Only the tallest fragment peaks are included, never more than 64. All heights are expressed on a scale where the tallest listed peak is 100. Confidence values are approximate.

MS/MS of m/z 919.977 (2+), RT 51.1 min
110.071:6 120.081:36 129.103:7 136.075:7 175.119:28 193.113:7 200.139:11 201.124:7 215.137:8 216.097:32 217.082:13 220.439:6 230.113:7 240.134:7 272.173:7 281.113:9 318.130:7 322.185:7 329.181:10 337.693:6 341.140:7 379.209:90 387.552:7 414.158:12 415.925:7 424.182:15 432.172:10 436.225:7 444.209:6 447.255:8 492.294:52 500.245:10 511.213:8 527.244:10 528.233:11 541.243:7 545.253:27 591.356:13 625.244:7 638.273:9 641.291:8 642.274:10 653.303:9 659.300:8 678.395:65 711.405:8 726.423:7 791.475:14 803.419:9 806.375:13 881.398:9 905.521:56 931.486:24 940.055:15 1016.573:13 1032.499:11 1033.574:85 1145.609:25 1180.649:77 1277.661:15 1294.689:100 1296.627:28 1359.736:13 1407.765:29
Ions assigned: 120.081 imm(F); 175.119 y1+; 201.124 int. LS; 216.097 int. TN; 217.082 b2+; 318.130 b3+; 322.185 y2+; 329.181 int. TNL; 379.209 y3+; 414.158 b4-H2O+; 432.172 b4+; 444.209 int. DTNL; 492.294 y4+; 527.244 b5-H2O+; 528.233 b5-NH3+; 545.253 b5+; 591.356 y5+; 641.291 b6-H2O+; 642.274 b6-NH3+; 659.300 b6+; 678.395 y6+; 791.475 y7+; 803.419 y14-NH3++; 806.375 b7+; 905.521 y8+; 1033.574 y9+; 1180.649 y10+; 1277.661 y11-NH3+; 1294.689 y11+; 1407.765 y12+
Peptide matches:
1. TDTNLNFQNLSVIGFR: 99%
Mods: none | Molecular formula: C81H127N23O26 | Calculated mass: 1837.9323 Da | Bonds covered: 14 of 15 | Observed mass: 1837.939 Da | Order not fixed by the main ion series: T1-D2

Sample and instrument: The sample was prepared from Homo sapiens. Note that fragmentation was by HCD.